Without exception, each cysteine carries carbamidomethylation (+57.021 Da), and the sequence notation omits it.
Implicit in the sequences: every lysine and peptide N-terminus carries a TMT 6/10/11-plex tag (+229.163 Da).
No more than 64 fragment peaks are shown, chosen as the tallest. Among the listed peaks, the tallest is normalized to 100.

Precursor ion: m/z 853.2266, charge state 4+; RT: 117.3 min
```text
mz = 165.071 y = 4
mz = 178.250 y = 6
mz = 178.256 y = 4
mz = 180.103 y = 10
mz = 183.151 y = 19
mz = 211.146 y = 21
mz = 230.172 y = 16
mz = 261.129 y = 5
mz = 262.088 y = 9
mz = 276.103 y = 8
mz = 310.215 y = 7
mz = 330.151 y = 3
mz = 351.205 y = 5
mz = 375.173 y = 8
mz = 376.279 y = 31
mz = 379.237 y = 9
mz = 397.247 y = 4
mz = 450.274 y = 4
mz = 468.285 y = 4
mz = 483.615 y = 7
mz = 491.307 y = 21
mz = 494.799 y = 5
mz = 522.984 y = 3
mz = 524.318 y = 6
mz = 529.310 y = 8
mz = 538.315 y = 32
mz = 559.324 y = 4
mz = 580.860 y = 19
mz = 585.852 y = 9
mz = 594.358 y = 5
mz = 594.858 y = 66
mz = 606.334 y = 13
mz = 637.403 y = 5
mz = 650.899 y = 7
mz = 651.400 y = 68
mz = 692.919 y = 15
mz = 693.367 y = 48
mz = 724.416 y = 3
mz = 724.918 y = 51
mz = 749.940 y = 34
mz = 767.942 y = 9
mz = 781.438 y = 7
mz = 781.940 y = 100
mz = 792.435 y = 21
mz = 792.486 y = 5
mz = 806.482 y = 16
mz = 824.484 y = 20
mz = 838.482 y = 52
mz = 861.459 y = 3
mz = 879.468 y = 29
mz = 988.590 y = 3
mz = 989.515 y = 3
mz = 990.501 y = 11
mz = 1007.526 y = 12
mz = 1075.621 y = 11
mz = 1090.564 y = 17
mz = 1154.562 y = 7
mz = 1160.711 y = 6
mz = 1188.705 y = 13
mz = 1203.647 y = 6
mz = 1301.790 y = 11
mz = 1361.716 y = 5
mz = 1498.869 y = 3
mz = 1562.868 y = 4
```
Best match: KGEQSSIIM[Oxidation]NIPLVSAIM[Oxidation]QSVSDDK
Posterior probability: 99%
Mods: oxidation on M9 and oxidation on M18 | Precursor mass error: +9.4 ppm | Intensity explained: 79% | Backbone bonds with an ion: 15 of 24 | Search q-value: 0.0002 | Taxon: Desulfitobacterium hafniense | Precursor neutral mass: 3408.877 Da | Residues whose order the peaks leave open: K1-S5, P12-I17
Explained peaks: 781.940 (b10(2+)); 651.400 (b8(2+)); 594.858 (b7(2+)); 838.482 (b11(2+)); 724.918 (b9(2+)); 693.367 (y4); 538.315 (b6(2+)); 376.279 (y1); 879.468 (y6); 491.307 (y2); 211.146 (IP internal); 792.435 (y5); 183.151 (IP-CO internal); 1090.564 (y8-CH4SO); 230.172 (intact tag); 606.334 (y3); 1188.705 (b7); 1007.526 (y7); 1075.621 (b6); 1301.790 (b8); 990.501 (y7-NH3); 262.088 (M[Oxidation]N internal); 585.852 (b7-H2O(2+)); 529.310 (b6-H2O(2+)); 375.173 (IM[Oxidation]N internal); 276.103 (M[Oxidation]Q internal); 1154.562 (y8); 310.215 (PLV internal); 1203.647 (y9-CH4SO); 1160.711 (a7); 1361.716 (y11-CH4SO); 261.129 (IM[Oxidation] internal); 494.799 (b5(2+)); 397.247 (PLVS internal); 1562.868 (b10); 468.285 (PLVSA internal); 861.459 (y6-H2O); 989.515 (y7-H2O); 1498.869 (b10-CH4SO); 988.590 (b5)

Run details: Material from Desulfitobacterium hafniense DCB-2 was analysed. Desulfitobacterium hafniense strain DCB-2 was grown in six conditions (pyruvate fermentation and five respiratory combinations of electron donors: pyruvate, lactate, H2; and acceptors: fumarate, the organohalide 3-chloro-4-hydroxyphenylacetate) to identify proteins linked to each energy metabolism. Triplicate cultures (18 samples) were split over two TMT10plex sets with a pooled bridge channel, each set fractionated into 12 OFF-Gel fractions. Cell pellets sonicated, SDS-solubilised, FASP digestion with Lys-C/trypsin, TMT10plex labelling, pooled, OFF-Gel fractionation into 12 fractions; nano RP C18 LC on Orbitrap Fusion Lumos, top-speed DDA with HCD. Experimental condition: strain: DCB-2; material: cells; extract: OFF-Gel peptide fraction; fraction: 02. Protease for the digest: trypsin. The instrument in this experiment was Orbitrap Fusion Lumos; ions were fragmented by HCD.